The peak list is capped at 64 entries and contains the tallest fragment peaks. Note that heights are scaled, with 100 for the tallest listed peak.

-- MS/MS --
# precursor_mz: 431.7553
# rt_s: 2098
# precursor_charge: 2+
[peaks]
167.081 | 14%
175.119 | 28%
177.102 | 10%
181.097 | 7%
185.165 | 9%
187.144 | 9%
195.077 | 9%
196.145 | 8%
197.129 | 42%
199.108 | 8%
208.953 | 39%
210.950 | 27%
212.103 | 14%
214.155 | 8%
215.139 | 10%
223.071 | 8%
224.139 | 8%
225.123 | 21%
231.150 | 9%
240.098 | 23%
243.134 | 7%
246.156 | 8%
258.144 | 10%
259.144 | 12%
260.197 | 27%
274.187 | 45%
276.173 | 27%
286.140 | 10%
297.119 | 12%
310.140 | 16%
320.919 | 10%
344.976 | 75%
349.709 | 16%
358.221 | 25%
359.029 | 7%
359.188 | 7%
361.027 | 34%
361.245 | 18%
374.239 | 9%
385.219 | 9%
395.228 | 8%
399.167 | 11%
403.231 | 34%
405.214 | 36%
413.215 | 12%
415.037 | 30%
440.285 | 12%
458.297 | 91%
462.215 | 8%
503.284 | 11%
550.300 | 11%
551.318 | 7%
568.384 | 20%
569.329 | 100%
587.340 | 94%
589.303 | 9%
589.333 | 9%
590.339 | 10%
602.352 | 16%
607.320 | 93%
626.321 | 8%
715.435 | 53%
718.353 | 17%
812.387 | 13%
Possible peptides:
#1 FKEPTLK - 99%
Formula: C41H67N9O11; Theoretical neutral mass: 861.4960 Da; Mass error: +0.0 ppm; Explained intensity: 36%; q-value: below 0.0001; Residues the ladder does not order: L6-K7
Ion assignments:
259.14 b_2-NH3+
260.20 y_2+
276.17 b_2+
349.71 y_6-NH3++
358.22 y_6++
361.25 y_3+
405.21 b_3+
440.29 y_4-H2O+
458.30 y_4+
569.33 y_5-H2O+
587.34 y_5+
715.44 y_6+

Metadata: The analysed material came from Aquifex aeolicus. Recorded for this sample: strain: VF5; material: cells; medium: SME mineral medium with thiosulfate under H2/CO2; time: late exponential phase; extract: total protein extract (5% SDS), S-Trap digestion. Peptides were generated by digestion with trypsin. For these measurements the instrument was Q Exactive and fragmentation was done by HCD.